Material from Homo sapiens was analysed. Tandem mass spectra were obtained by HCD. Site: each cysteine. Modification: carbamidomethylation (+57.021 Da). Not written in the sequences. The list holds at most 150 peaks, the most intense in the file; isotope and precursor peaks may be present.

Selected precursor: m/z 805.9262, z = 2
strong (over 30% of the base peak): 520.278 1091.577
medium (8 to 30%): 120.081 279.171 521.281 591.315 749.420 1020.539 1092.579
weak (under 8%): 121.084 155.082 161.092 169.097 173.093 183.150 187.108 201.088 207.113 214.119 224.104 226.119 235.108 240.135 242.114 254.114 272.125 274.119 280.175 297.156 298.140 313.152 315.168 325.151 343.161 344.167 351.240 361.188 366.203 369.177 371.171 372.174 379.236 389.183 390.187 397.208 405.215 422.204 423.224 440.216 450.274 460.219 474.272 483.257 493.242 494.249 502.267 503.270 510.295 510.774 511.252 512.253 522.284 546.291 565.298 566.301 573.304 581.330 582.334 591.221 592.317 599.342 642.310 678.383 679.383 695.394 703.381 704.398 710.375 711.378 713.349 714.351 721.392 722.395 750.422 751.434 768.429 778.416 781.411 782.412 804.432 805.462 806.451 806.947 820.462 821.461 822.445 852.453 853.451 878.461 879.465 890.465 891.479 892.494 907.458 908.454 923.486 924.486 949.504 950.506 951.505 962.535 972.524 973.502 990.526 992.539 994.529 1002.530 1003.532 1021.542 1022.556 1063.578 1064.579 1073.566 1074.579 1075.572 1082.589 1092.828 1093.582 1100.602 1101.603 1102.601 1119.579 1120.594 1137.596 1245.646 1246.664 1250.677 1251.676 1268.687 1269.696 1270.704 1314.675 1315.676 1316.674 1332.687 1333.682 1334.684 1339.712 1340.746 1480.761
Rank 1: EAAAPAPIGELAPGSFL (confidence 0.99)
PTMs: none
Calculated mass: 1609.8352 Da
Precursor error: +1.7 ppm
Bond coverage: 13 of 16
Species: Homo sapiens
Order not shown by the fragments: E1-A2, P7-I8, F16-L17
Identified fragments: y2 +FL = 279.17, y3 +S = 366.20, y4 +G = 423.22, y5 +P = 520.28, y6 +A = 591.32, y7 +L = 704.40, y9 +GE = 890.47, y11 +PI = 1100.60, y13 +PA = 1268.69, b2 +EA = 201.09, b3 +A = 272.13, b4 +A = 343.16, b5 +P = 440.22, b6 +A = 511.25, b8 +PI = 721.39, b9 +G = 778.42, b10 +E = 907.46, b11 +L = 1020.54, b12 +A = 1091.58, b14 +PG = 1245.65, b15 +S = 1332.69, y4-H2O = 405.22, y5-H2O = 502.27, y6-H2O = 573.30, y11-H2O = 1082.59, y13-H2O = 1250.68, b3-H2O = 254.11, b4-H2O = 325.15, b5-H2O = 422.20, b6-H2O = 493.24, b8-H2O = 703.38, b11-H2O = 1002.53, b12-H2O = 1073.57, b15-H2O = 1314.68, a2 = 173.09, a4 = 315.17, a6 = 483.26, a10 = 879.47, a11 = 992.54, a12 = 1063.58, internal PG = 155.08, internal AP = 169.10, internal SF-CO = 207.11, internal AAA = 214.12, internal PGS-H2O = 224.10, internal APG = 226.12, internal SF = 235.11, internal AAP = 240.14, internal PGS = 242.11, internal APGS = 313.15, internal PAPI = 379.24, internal PGSF = 389.18, internal PIGE = 397.21, internal PIGEL = 510.30, internal PAPIGE = 565.30, internal PIGELA = 581.33, Imm-F = 120.08, Imm-F+i = 121.08, y2+i = 280.18, b4+i = 344.17, internal PGSF+i = 390.19, b6-H2O+i = 494.25, y5-H2O+i = 503.27, b6+i = 512.25, y5+i = 521.28, y5+2i = 522.28, internal PAPIGE+i = 566.30, internal PIGELA+i = 582.33, y6+i = 592.32, b8+i = 722.40, b10+i = 908.45, b11-H2O+i = 1003.53, b11+i = 1021.54, a12+i = 1064.58, b12+i = 1092.58, b12+2i = 1093.58, y11+i = 1101.60, y11+2i = 1102.60, y13-H2O+i = 1251.68, y13+i = 1269.70, y13+2i = 1270.70, b15-H2O+i = 1315.68, b15-H2O+2i = 1316.67, b15+i = 1333.68, b15+2i = 1334.68